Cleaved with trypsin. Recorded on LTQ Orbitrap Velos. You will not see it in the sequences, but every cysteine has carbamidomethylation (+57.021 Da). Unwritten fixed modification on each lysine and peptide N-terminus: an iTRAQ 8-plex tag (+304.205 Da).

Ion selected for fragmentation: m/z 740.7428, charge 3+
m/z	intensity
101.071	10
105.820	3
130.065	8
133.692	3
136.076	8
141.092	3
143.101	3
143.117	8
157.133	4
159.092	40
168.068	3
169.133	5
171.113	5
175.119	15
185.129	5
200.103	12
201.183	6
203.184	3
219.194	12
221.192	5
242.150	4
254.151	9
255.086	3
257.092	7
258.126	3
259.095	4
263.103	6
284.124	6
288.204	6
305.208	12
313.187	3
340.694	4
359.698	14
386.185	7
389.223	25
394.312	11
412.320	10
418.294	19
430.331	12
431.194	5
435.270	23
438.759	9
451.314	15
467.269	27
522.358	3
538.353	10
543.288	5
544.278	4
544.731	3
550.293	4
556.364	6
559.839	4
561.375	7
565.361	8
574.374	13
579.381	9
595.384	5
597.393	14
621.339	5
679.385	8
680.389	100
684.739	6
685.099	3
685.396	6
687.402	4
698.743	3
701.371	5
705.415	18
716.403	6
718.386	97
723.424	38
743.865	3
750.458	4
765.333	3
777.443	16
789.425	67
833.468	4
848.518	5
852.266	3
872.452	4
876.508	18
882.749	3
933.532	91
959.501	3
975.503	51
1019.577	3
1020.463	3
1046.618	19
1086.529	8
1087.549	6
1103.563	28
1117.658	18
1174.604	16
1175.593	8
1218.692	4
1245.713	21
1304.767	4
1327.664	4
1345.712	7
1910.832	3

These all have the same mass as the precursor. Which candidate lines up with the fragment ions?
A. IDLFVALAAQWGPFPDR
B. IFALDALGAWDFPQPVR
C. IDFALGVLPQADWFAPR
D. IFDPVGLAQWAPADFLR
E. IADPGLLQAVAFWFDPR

Selected: D, IFDPVGLAQWAPADFLR.

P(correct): 99%
Identified fragments:
* 175.119 = y1
* 288.204 = y2
* 435.270 = y3
* 550.293 = y4
* 621.339 = y5
* 718.386 = y6
* 359.698 = y6^2+
* 789.425 = y7
* 975.503 = y8
* 1103.563 = y9
* 1174.604 = y10
* 418.294 = b1
* 565.361 = b2
* 680.389 = b3
* 777.443 = b4
* 876.508 = b5
* 933.532 = b6
* 1046.618 = b7
* 1117.658 = b8
* 1245.713 = b9
* 1086.529 = y9-NH3
* 1327.664 = y12-NH3
* 848.518 = a5
* 143.117 = internal-GL-CO
* 157.133 = internal-LA-CO
* 171.113 = internal-GL
* 185.129 = internal-LA
* 200.103 = internal-AQ
* 242.150 = internal-GLA
* 254.151 = internal-PVG
* 263.103 = internal-FD
* 284.124 = internal-PAD
* 313.187 = internal-LAQ
* 386.185 = internal-AQW
* 431.194 = internal-PADF
* 544.278 = internal-PADFL
* 101.071 = imm Q
* 159.092 = imm W